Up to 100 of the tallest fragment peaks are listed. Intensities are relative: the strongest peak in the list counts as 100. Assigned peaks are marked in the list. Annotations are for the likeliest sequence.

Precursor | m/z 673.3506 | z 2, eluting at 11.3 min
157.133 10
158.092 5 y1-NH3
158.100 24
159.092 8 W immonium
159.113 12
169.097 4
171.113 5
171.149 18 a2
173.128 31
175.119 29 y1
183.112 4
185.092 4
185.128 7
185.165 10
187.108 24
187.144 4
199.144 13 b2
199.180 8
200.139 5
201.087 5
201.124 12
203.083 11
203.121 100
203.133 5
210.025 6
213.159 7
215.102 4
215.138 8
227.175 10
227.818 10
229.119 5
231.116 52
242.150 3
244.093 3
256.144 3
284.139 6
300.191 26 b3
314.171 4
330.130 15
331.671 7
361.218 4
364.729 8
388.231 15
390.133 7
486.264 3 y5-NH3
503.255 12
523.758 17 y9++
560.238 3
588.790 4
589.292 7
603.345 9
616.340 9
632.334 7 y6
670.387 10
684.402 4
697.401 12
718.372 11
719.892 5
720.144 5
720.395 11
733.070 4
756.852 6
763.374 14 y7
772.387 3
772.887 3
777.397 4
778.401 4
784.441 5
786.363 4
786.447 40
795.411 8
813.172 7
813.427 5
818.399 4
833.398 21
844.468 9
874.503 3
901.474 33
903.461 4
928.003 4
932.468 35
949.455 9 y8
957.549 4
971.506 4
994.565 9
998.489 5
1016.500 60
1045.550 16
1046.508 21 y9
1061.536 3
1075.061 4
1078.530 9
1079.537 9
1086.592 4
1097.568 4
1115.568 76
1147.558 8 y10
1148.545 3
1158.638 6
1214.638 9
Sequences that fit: {"VVTPWMESGIAR": "firm"}
Mods: none
Precursor error: +0.5 ppm
Matched intensity: 15%
Bonds covered: 6 of 11
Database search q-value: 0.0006
Precursor neutral mass: 1344.687 Da
Residues the ladder does not order: E7-A11

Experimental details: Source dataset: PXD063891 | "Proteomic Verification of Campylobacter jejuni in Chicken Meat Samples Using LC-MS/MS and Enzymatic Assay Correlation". Sample details: material: bacterial colonies isolated from retail chicken meat; medium: selective agar, microaerobic, 37 °C; extract: whole-cell lysate, in-gel trypsin digest. Proteins were subjected to digestion with trypsin. Analysis was carried out on Orbitrap Exploris 240.